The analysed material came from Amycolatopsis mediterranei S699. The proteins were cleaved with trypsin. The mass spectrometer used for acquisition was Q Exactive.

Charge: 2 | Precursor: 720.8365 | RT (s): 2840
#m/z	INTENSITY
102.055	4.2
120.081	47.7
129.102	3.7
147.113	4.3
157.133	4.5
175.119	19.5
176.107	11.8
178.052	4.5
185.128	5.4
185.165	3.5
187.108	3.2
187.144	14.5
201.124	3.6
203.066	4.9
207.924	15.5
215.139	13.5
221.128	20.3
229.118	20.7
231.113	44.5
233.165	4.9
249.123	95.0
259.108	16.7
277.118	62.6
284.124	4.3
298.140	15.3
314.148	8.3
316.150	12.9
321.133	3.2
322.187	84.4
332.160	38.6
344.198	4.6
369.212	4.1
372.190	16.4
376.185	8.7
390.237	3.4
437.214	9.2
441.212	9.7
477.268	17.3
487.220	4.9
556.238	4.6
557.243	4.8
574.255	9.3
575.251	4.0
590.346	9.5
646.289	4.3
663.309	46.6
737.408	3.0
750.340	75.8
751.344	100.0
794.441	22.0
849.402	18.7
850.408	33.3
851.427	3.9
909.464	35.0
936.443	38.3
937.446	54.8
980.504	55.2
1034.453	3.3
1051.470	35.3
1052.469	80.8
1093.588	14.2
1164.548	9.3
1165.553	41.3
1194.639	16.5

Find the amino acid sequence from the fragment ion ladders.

Precursor m/z 720.8365, charge 2+, neutral mass 1439.658 Da.

For the y series, read from the C-terminus and start from water plus a proton (19.018):
y1 175.119: +156.101 = R
y2 322.187: +147.068 = F
y3 437.214: +115.027 = D
y5 663.309: +226.095 = a gap that may be E + P (this step gives no order)
y6 750.340: +87.031 = S
y7 849.402: +99.062 = V
y8 936.443: +87.041 = S
y9 1051.470: +115.027 = D
y10 1164.548: +113.078 = L/I
Beyond the last y ion, up to the whole peptide (MH+): 276.12 = a gap that may be E + F (this step gives no order)

The steps fix [276.12]LDSVS[226.095]DFR, where a mass stands for residues that they leave open. Each L may be isoleucine.

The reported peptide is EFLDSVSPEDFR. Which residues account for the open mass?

EF accounts for the 276.12 gap (calc. 276.111).
PE accounts for the 226.095 gap (calc. 226.095).
Calculated mass 1439.657 Da; observed 1439.658 Da.

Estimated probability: 99%
Matched peaks: 175.119 (y1); 322.187 (y2); 437.214 (y3); 663.309 (y5); 750.340 (y6); 849.402 (y7); 936.443 (y8); 1051.470 (y9); 1164.548 (y10); 277.118 (b2); 646.289 (y5-NH3); 259.108 (b2-H2O); 372.190 (b3-H2O); 487.220 (b4-H2O); 574.255 (b5-H2O); 102.055 (a1); 249.123 (a2); 187.108 (SV internal); 201.124 (LD-CO internal); 203.066 (DS internal); 229.118 (LD internal); 298.140 (LDS-H2O internal); 316.150 (LDS internal); 376.185 (FLD internal); 120.081 (imm(F))